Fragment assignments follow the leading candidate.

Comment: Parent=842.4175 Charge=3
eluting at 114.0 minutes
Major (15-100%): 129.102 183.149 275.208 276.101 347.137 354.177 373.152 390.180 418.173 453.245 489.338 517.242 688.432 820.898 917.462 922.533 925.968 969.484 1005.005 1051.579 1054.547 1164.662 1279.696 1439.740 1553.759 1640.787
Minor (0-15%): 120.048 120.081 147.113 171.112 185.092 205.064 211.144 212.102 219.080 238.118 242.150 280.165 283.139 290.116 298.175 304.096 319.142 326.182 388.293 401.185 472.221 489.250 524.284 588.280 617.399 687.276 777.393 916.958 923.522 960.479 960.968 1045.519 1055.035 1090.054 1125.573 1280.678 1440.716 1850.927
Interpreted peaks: 147.11 (y1 +K); 275.21 (y2 +K); 388.29 (y3 +L); 489.34 (y4 +T); 617.40 (y5 +Q); 688.43 (y6 +A); 922.53 (y8 +SF); 1051.58 (y9 +E); 1164.66 (y10 +L); 1279.70 (y11 +D); 1553.76 (y13 +NC(+57.02)); 777.39 (y13++); 1640.79 (y14 +S); 820.90 (y14++); 1850.93 (y16 +PI); 925.97 (y16++); 969.48 (y17++ +S); 1005.01 (y18++ +A); 1054.55 (y19++ +V); 1090.05 (y20++ +A); 1125.57 (y21++ +A); 276.10 (b3 +AGM(+15.99)); 347.14 (b4 +A); 418.17 (b5 +A); 517.24 (b6 +V); 588.28 (b7 +A); 129.10 (y1-H2O); 916.96 (y16-H2O++); 917.46 (y16-NH3++); 960.48 (y17-H2O++); 960.97 (y17-NH3++); 1045.52 (y19-H2O++); 212.10 (b3-CH4SO); 283.14 (b4-CH4SO); 354.18 (b5-CH4SO); 453.25 (b6-CH4SO); 524.28 (b7-CH4SO); 319.14 (a4); 390.18 (a5); 489.25 (a6); 171.11 (int(AV)); 183.15 (int(PI-CO)); 185.09 (int(SP)); 205.06 (int(GM(+15.99))); 211.14 (int(PI)); 219.08 (int(M(+15.99)A)); 242.15 (int(AAV)); 280.17 (int(SPI-H2O)); 290.12 (int(M(+15.99)AA)); 298.18 (int(SPI)); 687.28 (int(PISNC(+57.02)D)); 120.08 (Imm-F)
Peptide call: AGM(+15.99)AAVASPISNC(+57.02)DLESFAQTLKK (high, 99%)
Elemental formula: C107H177N29O37S2
Mass error: +0.2 ppm
Explained intensity: 88%
Cleavages seen: 18 of 23
Source protein: Long-chain fatty acid transport protein 4 (Slc27a4, Q91VE0)
Residues: 548-571
Species: Mus musculus
Precursor neutral mass: 2524.231 Da

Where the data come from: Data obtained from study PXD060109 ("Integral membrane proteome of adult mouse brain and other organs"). The sample material stems from Mus musculus. Experimental condition: genotype: wild type; material: intestine; extract: integral membrane fraction (carbonate-extracted); time: adult. Cleavage enzyme: trypsin.